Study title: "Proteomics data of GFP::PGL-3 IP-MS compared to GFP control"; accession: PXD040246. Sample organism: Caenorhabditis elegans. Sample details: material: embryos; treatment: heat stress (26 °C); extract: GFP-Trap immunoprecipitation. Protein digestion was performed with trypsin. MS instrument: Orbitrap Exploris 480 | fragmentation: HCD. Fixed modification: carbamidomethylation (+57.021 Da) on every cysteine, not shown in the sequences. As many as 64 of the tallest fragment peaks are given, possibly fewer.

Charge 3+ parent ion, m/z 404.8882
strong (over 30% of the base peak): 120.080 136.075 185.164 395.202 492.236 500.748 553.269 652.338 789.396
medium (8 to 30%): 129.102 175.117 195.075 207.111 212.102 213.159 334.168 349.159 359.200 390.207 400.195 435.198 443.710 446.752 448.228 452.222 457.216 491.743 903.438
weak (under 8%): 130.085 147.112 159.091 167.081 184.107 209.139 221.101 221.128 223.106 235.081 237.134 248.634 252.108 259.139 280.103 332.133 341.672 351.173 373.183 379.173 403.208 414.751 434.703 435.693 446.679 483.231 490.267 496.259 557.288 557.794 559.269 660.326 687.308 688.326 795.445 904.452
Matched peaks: 175.12 [y1] | 390.21 [y3] | 553.27 [y4] | 652.34 [y5] | 789.40 [y6] | 395.20 [y6 2+] | 903.44 [y7] | 452.22 [y7 2+] | 500.75 [y8 2+] | 334.17 [y8 3+] | 557.29 [y9 2+] | 213.16 [b2] | 259.14 [y2-NH3] | 373.18 [y3-NH3] | 443.71 [y7-NH3 2+] | 491.74 [y8-H2O 2+] | 492.24 [y8-NH3 2+] | 185.16 [a2] | 184.11 [int. PN-CO] | 209.14 [int. HV-CO] | 212.10 [int. PN] | 237.13 [int. HV] | 252.11 [int. NH] | 349.16 [int. PNH] | 351.17 [int. NHV] | 400.20 [int. HVY] | 448.23 [int. PNHV] | 136.08 [imm. Y]
Match: VLPNHVYNTR, almost certain, 99%
Modified residues: none; Elemental formula: C54H85N17O15; Calculated monoisotopic mass: 1211.6411 Da; Precursor mass error: +1.4 ppm; Intensity explained: 71%; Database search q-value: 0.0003; Protein match: Eukaryotic translation initiation factor 5B (iffb-1, G5EGT7); Protein positions: 950-959; Species: Caenorhabditis elegans; Precursor neutral mass: 1211.643 Da